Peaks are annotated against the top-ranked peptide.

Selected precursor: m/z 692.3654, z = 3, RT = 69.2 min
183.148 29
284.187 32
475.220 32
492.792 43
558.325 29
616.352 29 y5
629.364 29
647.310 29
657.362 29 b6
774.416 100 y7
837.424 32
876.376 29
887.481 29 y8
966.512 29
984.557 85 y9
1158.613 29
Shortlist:
  VALEMLFTGEPISAQEALR | 0.90
Formula: C92H151N23O29S
Calculated monoisotopic mass: 2074.0769 Da
Mass error: -1.2 ppm
Explained intensity: 44%
Measured neutral mass: 2074.074 Da
Stretches of unproven order: V1-L6, F7-E10, S13-A14, Q15-R19

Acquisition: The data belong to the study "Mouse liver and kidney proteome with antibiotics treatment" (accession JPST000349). Source organism: Mus musculus. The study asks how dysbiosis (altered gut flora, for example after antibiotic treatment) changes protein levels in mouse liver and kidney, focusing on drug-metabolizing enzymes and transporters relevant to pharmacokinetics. Proteolysis was carried out with trypsin. Recorded on TripleTOF 5600.